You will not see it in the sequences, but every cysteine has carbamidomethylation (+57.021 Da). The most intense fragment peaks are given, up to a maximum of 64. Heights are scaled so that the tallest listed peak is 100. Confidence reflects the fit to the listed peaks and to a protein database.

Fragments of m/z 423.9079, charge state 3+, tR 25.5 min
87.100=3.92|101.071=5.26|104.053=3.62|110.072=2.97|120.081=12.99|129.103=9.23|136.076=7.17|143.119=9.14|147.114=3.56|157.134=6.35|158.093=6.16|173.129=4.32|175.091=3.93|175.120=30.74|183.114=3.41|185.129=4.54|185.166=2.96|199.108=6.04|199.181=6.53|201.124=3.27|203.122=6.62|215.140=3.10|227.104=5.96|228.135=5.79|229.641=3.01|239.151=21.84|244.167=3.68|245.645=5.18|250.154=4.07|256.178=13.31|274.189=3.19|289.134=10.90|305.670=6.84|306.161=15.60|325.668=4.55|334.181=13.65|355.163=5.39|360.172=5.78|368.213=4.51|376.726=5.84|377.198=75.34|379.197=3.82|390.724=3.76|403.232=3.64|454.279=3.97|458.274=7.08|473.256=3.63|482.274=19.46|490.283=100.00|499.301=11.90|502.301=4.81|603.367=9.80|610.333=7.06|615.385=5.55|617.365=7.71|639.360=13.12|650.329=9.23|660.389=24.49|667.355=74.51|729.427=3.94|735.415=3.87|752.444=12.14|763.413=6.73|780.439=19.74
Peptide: VRPEQGLLAMR, 99%
Modified residues: none
Calculated monoisotopic mass: 1268.7023 Da
Matched intensity: 77%
Neutral mass: 1268.702 Da
Order taken from the database: V1-R2, P3-E4
Peaks accounted for: imm. Q 101.071; imm. M 104.053; internal LA-CO 157.134; y1-NH3 158.093; y1 175.120; internal LA 185.129; internal PE-CO 199.108; internal PE 227.104; b2-NH3 239.151; y4(2+) 245.645; b2 256.178; y2-NH3 289.134; b5(2+) 305.670; y2 306.161; b6-NH3(2+) 325.668; b6(2+) 334.181; internal PEQ 355.163; y3-NH3 360.172; y3 377.198; b7(2+) 390.724; a4 454.279; y4-NH3 473.256; b4 482.274; y4 490.283; y5 603.367; b5 610.333; a6 639.360; b6-NH3 650.329; y6 660.389; b6 667.355; a7 752.444; b7-NH3 763.413; b7 780.439

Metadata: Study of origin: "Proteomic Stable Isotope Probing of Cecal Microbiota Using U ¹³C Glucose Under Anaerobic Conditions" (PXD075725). Conditions of this sample: organism: mouse cecal microbiota; treatment: 100% U-13C glucose labelling; medium: deoxygenated M9 medium with 0.3 g/L sodium thioglycolate; setting: anaerobic incubation. The digesting enzyme was trypsin. The spectra come from Orbitrap Fusion Lumos, and fragmentation was by HCD.